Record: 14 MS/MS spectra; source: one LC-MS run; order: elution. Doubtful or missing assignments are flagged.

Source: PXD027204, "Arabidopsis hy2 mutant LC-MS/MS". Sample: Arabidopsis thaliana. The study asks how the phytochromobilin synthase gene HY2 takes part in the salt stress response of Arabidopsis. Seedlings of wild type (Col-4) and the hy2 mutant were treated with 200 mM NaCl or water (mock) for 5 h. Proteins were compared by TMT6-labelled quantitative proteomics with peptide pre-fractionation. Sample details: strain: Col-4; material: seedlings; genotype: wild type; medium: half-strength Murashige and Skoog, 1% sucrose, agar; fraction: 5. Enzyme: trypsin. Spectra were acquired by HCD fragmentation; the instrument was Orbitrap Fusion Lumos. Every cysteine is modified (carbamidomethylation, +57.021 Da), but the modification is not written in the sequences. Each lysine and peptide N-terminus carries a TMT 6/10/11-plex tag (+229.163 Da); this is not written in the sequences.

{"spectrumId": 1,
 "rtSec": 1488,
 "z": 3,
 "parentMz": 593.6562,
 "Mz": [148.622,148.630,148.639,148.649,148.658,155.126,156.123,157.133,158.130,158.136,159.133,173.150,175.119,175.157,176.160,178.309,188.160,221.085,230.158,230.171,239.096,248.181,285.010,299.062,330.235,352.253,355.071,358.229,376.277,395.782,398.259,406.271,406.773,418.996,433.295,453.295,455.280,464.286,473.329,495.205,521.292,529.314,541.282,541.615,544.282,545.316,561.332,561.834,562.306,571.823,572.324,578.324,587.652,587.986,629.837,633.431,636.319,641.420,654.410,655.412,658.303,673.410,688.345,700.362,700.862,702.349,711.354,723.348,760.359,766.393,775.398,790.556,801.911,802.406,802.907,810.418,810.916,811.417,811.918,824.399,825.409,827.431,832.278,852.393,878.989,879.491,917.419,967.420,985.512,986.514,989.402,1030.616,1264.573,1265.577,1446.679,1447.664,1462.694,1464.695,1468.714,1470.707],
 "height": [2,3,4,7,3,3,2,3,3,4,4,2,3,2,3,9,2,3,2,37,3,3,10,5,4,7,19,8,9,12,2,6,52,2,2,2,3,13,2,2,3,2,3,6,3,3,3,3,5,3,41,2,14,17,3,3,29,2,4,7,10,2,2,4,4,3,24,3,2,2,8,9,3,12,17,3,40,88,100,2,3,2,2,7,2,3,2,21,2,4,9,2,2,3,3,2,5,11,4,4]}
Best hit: QYDSEDGKK with a sodium ion in place of a proton (+21.982 Da) (unlocalised)
Confidence: 0.90
Identified fragments: y6(2+) at 572.32, intact tag at 230.17, b3 at 636.32, p-H2O(3+) M+1 at 587.99, p-H2O(3+) at 587.65, y4(2+) at 464.29, y3(2+) at 395.78, y3 at 790.56, y1 at 376.28, b6 at 989.40, b1 at 358.23, b5 at 852.39, a1 at 330.24, b2 at 521.29, b4 at 723.35, b8(2+) at 702.35, y7(2+) at 629.84, y4-H2O(2+) at 455.28, a5 at 824.40

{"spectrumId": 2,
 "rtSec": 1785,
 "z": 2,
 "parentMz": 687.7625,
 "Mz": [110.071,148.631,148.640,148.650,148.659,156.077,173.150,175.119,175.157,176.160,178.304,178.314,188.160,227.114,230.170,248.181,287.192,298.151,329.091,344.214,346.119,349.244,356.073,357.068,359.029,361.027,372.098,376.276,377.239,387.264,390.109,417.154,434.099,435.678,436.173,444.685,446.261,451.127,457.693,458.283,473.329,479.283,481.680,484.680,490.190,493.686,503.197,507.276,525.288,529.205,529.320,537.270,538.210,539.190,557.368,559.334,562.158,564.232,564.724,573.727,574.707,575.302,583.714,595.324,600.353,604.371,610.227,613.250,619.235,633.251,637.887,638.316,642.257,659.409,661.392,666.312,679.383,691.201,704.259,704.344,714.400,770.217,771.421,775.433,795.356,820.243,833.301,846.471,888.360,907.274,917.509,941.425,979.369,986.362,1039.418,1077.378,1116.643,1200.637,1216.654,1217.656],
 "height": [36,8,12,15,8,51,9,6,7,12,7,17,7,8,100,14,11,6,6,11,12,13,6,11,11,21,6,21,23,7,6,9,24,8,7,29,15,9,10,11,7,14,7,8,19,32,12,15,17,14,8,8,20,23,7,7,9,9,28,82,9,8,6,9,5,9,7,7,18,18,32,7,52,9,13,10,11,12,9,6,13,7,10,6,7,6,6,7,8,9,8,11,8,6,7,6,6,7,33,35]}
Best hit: FCEEEDAAH with a calcium ion in place of two protons (+37.947 Da); the site is not settled
Confidence: 0.40
Identified fragments: intact tag at 230.17, y1 at 156.08, imm H at 110.07, b1 at 377.24, a1 at 349.24, y6-H2O at 691.20, b3 at 666.31, y5-H2O at 562.16, y4 at 451.13, b2 at 537.27, y2 at 227.11, a3 at 638.32, b4 at 795.36, y3 at 298.15, b6 at 1077.38, y7-H2O at 820.24

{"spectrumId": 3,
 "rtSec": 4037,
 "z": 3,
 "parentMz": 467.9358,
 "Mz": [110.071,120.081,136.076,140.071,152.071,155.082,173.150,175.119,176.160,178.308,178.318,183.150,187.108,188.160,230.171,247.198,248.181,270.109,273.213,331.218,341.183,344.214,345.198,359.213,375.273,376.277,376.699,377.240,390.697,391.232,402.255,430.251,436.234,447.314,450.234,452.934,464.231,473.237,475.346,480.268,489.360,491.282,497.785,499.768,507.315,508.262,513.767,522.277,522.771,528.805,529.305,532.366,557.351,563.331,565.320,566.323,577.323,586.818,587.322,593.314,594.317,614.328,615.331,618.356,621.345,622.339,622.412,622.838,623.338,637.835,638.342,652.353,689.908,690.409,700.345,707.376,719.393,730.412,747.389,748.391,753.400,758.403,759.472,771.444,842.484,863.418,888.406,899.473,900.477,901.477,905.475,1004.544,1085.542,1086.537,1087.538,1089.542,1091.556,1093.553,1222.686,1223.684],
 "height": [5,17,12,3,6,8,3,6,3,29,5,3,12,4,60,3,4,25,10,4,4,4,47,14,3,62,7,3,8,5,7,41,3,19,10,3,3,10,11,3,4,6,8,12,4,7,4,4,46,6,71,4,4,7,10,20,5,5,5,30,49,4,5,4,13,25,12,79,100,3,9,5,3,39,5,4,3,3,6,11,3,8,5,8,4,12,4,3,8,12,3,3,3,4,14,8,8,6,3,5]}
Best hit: no peptide assigned

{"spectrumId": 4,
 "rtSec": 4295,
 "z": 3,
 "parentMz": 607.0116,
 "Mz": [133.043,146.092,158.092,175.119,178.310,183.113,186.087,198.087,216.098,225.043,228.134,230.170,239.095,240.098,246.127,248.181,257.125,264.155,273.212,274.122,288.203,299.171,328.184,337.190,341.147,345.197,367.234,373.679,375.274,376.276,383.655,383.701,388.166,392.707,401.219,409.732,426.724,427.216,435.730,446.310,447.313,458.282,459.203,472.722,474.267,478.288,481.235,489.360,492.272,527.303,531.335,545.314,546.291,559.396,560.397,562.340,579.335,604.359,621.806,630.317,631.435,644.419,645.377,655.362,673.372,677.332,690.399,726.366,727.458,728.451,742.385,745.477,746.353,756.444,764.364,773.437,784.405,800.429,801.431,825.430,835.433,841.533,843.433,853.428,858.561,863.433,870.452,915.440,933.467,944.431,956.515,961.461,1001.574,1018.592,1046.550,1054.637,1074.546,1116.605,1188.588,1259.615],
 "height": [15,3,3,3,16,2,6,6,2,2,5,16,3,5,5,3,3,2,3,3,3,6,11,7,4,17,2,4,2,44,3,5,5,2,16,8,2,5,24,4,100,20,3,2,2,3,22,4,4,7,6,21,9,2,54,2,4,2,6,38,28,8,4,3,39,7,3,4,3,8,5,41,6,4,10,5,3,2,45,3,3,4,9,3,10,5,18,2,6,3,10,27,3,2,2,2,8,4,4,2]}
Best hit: N(deam)LSQQCLNALAK
Confidence: 0.99
Formula: C72[13C]8H137N19[15N]2O24S | Calculated mass: 1818.0075 Da | Matched intensity: 62% | Cleavages seen: 11 of 11 | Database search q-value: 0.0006
Identified fragments: y2 at 447.31, y3 at 560.40, b5 at 801.43, y1 at 376.28, y5 at 745.48, b4 at 673.37, y4 at 631.44, b6 at 961.46, b3 at 545.31, b2 at 458.28, b1 at 345.20, intact tag at 230.17, imm C(cam) at 133.04, y6 at 858.56, b7 at 1074.55, y5-NH3 at 728.45, b3-H2O at 527.30, int. NA at 186.09, a6 at 933.47, int. SQ-H2O at 198.09, int. LNA at 299.17, int. CLN at 388.17, a5 at 773.44, int. LN at 228.13, int. CL-CO at 246.13, a4 at 645.38, y6-NH3 at 841.53, b8 at 1188.59, int. CL at 274.12, y7-NH3 at 1001.57, b4-H2O at 655.36, b6-NH3 at 944.43, int. CLNA at 459.20, b5-NH3 at 784.41, int. NA-CO at 158.09, int. QQ at 257.13, y7 at 1018.59, int. SQ at 216.10, a7 at 1046.55, b9 at 1259.62

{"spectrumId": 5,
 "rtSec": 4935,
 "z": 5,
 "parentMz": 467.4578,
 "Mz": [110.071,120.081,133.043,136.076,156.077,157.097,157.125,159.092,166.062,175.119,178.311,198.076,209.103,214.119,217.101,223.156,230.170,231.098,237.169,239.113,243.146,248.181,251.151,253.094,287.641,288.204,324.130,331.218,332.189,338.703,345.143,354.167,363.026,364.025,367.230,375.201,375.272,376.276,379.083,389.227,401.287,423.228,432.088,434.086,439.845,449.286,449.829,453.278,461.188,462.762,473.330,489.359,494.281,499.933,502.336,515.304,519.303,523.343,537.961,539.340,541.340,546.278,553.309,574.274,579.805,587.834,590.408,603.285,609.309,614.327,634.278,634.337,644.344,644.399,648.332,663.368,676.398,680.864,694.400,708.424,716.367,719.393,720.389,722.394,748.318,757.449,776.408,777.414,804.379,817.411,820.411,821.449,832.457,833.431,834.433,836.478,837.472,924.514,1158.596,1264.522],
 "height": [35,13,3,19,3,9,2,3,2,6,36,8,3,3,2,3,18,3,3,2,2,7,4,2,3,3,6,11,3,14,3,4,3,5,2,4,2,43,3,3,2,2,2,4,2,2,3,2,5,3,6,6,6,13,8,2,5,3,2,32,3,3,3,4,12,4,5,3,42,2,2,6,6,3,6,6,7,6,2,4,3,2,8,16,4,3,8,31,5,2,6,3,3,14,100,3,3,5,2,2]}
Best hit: TYDLLHADHLFTHYK isolated at M+1
Confidence: 0.99
Formula: C104[13C]8H164N24[15N]2O28 | Calculated mass: 2331.2417 Da | Matched intensity: 43% | Cleavages seen: 13 of 14 | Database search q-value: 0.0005
Identified fragments: y1 at 376.28, b3 at 609.31, imm H at 110.07, y2 at 539.34, imm Y at 136.08, intact tag at 230.17, b4 at 722.39, y3(2+) at 338.70, imm F at 120.08, y10(3+) at 499.93, b8(2+) at 579.81, b1 at 331.22, y3 at 676.40, b2 at 494.28, int. HAD at 324.13, y9(2+) at 680.86, b9(2+) at 648.33, int. HADH at 461.19, y5 at 924.51, y6(2+) at 519.30, y7(2+) at 587.83, y5(2+) at 462.76, y4(2+) at 389.23, a4 at 694.40, b8 at 1158.60

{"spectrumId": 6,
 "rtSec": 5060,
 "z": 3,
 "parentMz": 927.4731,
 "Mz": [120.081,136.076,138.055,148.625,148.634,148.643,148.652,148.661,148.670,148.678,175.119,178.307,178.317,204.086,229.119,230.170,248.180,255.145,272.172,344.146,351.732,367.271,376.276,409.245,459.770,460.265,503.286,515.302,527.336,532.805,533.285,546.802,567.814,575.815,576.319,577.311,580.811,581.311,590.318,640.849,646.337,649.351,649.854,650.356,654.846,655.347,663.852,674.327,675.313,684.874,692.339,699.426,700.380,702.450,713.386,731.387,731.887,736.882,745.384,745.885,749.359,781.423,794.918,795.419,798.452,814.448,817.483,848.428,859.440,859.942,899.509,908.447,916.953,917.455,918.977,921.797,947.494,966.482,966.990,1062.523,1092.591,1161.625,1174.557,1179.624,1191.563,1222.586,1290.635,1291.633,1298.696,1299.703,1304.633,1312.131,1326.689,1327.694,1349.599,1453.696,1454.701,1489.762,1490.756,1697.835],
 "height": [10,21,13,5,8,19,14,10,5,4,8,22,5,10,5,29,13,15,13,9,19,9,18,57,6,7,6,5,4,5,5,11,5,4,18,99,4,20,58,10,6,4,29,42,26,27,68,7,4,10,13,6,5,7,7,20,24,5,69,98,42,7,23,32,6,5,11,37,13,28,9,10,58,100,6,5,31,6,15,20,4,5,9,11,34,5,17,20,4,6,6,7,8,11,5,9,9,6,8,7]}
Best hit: KDDTSSSFYVEDVVGN(deam)GFTPR isolated at M+1
Confidence: 0.90
Formula: C117[13C]8H189N27[15N]2O42 | Calculated mass: 2778.3754 Da | Matched intensity: 74% | Cleavages seen: 17 of 20
Identified fragments: b12(2+) M+1 at 917.46, y5 at 577.31, b9(2+) M+1 at 745.89, b9(2+) at 745.38, b8(2+) at 663.85, b12(2+) at 916.95, b7(2+) at 590.32, b3(2+) at 409.25, y7 at 749.36, y8 at 848.43, y11 at 1191.56, b10(2+) M+1 at 795.42, y9 at 947.49, intact tag at 230.17, b11(2+) M+1 at 859.94, b8-H2O(2+) M+1 at 655.35, b8-H2O(2+) at 654.85, b10(2+) at 794.92, imm Y at 136.08, b7-H2O(2+) at 581.31, y12 M+1 at 1291.63, y10 at 1062.52, b2(2+) at 351.73, y12 at 1290.64, b13(2+) M+1 at 966.99, y2-NH3 at 255.15, y6 at 692.34, b11(2+) at 859.44, y2 at 272.17, b6(2+) at 546.80, b8 M+1 at 1327.69, b3 at 817.48, b7 at 1179.62, imm F at 120.08, b12-NH3(2+) at 908.45, y13 M+1 at 1454.70, y13 at 1453.70, int. VED at 344.15, b9 M+1 at 1490.76, y1 at 175.12, b8 at 1326.69, y6-H2O at 674.33, b2 at 702.45, a8 M+1 at 1299.70, b9 at 1489.76, b13(2+) at 966.48, b5(2+) at 503.29, b4(2+) at 459.77, b7-H2O at 1161.63, int. VE at 229.12, a8 at 1298.70, y6-NH3 at 675.31, b6 at 1092.59

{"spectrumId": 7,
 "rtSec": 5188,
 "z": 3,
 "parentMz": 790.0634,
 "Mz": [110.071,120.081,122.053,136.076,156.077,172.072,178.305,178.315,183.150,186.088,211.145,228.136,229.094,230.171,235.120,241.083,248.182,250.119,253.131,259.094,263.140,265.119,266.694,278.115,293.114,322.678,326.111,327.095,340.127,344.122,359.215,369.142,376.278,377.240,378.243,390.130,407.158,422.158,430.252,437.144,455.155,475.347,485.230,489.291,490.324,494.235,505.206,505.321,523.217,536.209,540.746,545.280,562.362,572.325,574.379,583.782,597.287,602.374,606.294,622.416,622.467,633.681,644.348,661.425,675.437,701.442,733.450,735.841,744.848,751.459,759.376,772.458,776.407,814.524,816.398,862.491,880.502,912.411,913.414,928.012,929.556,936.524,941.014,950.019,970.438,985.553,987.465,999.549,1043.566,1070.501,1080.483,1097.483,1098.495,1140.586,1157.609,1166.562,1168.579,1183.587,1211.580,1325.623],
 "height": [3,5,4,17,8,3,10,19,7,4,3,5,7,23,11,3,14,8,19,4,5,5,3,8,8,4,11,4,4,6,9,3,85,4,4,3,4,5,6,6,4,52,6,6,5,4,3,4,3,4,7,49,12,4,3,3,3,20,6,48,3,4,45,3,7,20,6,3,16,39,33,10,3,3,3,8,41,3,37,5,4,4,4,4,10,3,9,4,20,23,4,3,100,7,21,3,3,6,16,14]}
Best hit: EADVDGD(-h2o)GQINYEEFVK
Confidence: 0.90
Formula: C99[13C]8H160N22[15N]2O36 | Calculated mass: 2367.1636 Da | Matched intensity: 68% | Cleavages seen: 16 of 16 | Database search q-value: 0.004
Identified fragments: b9 at 1098.50, y1 at 376.28, y2 at 475.35, b3 at 545.28, y3 at 622.42, b4 at 644.35, y5 at 880.50, y4 at 751.46, b7 at 913.41, b5 at 759.38, intact tag at 230.17, a9 at 1070.50, y7 at 1157.61, y6 at 1043.57, imm Y at 136.08, b10 at 1211.58, b11 at 1325.62, b8 at 970.44, b1 at 359.22, int. NY at 278.12, int. NY-CO at 250.12, y5-H2O at 862.49, int. YE at 293.11, y7-NH3 at 1140.59, a10 at 1183.59, y4-H2O at 733.45, b2 at 430.25, int. IN at 228.14, int. YE-CO at 265.12, imm F at 120.08, int. YEE at 422.16, int. GQ at 186.09, b9-H2O at 1080.48, int. EE at 259.09, int. GD(-h2o)GQ at 340.13, int. DGD(-h2o)G at 327.10, int. NYE at 407.16, b6 at 816.40, int. VDGD(-h2o) at 369.14, int. EE-H2O at 241.08

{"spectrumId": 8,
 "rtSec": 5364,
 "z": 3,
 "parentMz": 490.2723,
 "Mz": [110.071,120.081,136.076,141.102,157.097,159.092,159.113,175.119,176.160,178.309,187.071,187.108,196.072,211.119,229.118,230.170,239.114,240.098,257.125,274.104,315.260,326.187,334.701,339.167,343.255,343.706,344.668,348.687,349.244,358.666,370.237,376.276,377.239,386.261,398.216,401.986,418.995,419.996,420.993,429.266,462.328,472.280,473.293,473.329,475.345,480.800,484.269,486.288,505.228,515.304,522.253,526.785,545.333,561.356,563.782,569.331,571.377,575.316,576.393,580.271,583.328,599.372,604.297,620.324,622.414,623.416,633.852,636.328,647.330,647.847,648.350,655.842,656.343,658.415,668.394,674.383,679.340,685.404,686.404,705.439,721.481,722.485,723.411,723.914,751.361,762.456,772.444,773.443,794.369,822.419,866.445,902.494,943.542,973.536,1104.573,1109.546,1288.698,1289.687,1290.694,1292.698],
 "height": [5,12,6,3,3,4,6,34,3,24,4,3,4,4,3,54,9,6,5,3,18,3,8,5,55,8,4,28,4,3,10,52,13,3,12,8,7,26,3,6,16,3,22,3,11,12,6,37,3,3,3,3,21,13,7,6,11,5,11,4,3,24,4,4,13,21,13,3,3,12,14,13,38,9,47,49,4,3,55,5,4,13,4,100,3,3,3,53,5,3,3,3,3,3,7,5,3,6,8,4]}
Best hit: IMAIDVASLER and a sodium ion in place of a proton (+21.982 Da), position not fixed by the fragments
Confidence: 0.90
Identified fragments: b1 at 343.26, intact tag at 230.17, b5 at 773.44, y1 at 175.12, y6(2+) at 348.69, b3 at 545.33, a1 at 315.26, b4 at 658.42, y10(2+) at 563.78, p-H2O(3+) at 484.27, y7-NH3 at 794.37, y6-NH3 at 679.34, y5-NH3 at 580.27, b7 at 943.54

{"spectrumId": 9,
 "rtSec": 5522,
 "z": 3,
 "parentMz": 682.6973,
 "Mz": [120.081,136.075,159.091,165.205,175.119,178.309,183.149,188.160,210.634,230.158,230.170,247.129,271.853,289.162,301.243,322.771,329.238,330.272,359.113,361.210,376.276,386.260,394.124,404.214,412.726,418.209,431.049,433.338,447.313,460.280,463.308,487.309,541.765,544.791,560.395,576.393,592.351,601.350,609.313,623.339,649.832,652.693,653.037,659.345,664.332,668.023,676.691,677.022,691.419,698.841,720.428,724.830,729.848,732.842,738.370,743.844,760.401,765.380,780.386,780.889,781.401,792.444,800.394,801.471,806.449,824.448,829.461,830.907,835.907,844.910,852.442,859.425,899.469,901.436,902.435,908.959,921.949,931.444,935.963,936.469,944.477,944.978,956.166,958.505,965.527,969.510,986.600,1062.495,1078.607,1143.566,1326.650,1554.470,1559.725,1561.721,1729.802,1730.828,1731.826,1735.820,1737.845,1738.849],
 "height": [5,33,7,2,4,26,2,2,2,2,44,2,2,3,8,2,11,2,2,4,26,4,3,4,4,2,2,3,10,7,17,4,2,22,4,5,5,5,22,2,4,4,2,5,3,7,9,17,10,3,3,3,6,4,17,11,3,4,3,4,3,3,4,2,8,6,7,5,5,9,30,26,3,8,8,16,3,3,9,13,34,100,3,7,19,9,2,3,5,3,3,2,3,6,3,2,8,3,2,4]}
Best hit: unidentified

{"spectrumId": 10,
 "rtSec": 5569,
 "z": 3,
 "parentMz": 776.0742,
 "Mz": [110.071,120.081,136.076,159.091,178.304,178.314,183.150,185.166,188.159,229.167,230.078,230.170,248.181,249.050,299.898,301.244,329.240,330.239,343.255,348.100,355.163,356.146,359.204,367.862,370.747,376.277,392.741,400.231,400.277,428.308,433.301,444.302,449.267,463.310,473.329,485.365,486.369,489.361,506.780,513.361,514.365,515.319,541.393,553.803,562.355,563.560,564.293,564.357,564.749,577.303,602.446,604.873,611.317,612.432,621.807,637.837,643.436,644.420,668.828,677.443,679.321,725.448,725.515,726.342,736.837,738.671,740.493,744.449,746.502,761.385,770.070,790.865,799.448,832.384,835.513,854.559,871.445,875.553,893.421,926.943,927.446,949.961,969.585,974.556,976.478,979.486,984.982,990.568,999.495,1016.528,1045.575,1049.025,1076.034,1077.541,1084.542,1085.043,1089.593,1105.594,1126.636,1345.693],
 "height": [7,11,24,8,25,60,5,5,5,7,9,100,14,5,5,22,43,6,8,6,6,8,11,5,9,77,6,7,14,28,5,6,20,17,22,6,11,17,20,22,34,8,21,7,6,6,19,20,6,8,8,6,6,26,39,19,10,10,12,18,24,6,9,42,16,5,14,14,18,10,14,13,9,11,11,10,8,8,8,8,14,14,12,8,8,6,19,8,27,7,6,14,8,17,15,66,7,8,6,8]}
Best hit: VVLALEDDDDDEGSLIK and a sodium ion in place of a proton (+21.982 Da), position not fixed by the fragments
Confidence: 0.90
Identified fragments: intact tag at 230.17, y1 at 376.28, b1 at 329.24, y9(2+) at 621.81, b2 at 428.31, y16(2+) at 999.50, b4 at 612.43, y10(2+) at 679.32, a1 at 301.24, b3 at 541.39, y5 at 746.50, y2 at 489.36, y11(2+) at 736.84, p-H2O(3+) at 770.07, y15(2+) at 949.96, b7 at 969.59, b6 at 854.56, b5 at 725.52, y3 at 602.45, y8 at 1105.59, y7 at 990.57, y14(2+) at 893.42

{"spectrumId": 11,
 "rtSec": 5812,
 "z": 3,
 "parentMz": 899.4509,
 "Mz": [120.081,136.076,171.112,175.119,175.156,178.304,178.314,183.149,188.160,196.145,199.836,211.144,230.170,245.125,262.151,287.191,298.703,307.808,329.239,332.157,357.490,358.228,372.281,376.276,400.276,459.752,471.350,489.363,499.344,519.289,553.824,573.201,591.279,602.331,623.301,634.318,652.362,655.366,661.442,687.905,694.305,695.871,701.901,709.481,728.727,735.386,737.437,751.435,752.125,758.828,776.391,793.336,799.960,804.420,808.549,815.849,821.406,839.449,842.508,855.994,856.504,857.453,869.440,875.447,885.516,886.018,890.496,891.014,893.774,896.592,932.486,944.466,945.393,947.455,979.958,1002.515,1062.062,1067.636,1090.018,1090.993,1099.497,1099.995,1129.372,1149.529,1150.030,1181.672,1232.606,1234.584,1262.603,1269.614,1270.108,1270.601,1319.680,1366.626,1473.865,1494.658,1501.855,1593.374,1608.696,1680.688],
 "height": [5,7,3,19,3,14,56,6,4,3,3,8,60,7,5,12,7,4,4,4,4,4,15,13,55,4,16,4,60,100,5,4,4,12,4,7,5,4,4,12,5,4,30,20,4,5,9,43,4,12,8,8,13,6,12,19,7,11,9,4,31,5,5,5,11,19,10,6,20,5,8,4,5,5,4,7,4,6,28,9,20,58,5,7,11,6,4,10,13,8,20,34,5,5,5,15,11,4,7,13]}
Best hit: GLVPLVGSNNESWCQGLDGLSSR with a sodium ion in place of a proton (+21.982 Da); the site is not settled
Confidence: 0.90
Identified fragments: y5 at 519.29, intact tag at 230.17, b3 at 499.34, b2 at 400.28, p-NH3(3+) at 893.77, y20(2+) at 1099.50, b5 at 709.48, y14(2+) at 815.85, y1 at 175.12, a3 at 471.35, a2 at 372.28, b6 at 808.55, y13(2+) at 758.83, b1 at 287.19, y20-NH3(2+) at 1090.99, y9 at 932.49, y2-NH3 at 245.13, y6 at 634.32, y8 at 804.42, y2 at 262.15, y3-NH3 at 332.16

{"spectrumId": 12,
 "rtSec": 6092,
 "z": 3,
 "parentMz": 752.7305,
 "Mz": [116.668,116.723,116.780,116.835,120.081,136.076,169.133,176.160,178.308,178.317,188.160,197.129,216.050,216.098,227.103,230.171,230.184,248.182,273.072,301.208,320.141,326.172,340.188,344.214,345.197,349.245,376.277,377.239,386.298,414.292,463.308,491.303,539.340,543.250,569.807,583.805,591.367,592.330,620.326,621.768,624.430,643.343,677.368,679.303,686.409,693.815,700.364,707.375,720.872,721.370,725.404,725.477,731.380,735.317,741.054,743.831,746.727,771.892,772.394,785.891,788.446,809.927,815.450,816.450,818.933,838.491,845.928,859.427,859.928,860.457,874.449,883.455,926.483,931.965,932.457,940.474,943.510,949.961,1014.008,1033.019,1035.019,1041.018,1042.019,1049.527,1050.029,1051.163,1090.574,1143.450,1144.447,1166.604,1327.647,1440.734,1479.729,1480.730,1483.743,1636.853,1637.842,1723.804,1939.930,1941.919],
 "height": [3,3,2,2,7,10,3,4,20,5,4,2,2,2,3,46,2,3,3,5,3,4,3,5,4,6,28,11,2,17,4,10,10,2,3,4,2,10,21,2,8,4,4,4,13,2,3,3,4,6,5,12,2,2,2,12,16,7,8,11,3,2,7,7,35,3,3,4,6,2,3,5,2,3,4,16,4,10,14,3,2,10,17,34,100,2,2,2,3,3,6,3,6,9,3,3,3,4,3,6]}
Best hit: unknown

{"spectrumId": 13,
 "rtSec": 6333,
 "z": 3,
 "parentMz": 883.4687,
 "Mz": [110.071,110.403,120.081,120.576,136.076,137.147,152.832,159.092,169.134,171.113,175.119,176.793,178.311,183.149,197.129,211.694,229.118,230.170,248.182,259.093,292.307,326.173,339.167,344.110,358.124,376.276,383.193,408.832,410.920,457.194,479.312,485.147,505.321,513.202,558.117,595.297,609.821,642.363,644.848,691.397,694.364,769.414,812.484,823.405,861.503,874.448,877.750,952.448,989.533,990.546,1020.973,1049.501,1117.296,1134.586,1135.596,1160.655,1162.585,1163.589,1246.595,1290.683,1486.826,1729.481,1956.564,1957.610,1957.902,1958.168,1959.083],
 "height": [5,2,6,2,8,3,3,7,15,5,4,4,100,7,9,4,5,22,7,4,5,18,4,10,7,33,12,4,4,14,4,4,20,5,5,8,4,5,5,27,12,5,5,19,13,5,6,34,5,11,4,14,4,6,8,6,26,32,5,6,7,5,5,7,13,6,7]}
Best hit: SDYVEEPIPVEGLEGLWEK isolated at M+1
Confidence: 0.99
Formula: C116[13C]8H189N23[15N]2O38 | Calculated mass: 2646.3834 Da | Matched intensity: 48% | Cleavages seen: 12 of 18 | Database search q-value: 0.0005
Identified fragments: b6 at 952.45, y1 at 376.28, b8 M+1 at 1163.59, y3 at 691.40, b8 at 1162.59, intact tag at 230.17, y2 at 505.32, b5 at 823.41, int. PVE at 326.17, b7 at 1049.50, y5 at 861.50, b4 at 694.36, int. PVEG at 383.19, y6 at 990.55, a8 M+1 at 1135.60, b3 at 595.30, imm Y at 136.08, imm W at 159.09, y8 at 1160.66, a8 at 1134.59

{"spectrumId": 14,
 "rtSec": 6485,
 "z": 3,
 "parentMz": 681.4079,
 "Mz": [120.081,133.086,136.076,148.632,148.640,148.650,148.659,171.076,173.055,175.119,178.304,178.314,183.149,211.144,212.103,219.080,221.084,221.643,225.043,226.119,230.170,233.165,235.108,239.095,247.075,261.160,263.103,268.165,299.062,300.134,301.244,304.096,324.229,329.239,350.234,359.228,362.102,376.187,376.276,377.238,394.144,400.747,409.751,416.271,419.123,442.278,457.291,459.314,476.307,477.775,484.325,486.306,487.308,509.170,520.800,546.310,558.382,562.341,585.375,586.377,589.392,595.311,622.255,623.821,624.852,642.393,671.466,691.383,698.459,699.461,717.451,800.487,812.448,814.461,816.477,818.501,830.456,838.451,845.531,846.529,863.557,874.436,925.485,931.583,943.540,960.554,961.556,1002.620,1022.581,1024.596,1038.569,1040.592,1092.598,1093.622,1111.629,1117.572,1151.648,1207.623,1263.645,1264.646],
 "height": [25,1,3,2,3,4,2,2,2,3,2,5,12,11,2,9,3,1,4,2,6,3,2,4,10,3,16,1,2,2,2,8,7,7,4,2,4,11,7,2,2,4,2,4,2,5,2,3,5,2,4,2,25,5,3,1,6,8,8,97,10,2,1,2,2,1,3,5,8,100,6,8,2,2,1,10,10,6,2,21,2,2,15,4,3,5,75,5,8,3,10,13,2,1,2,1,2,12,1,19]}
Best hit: no reliable match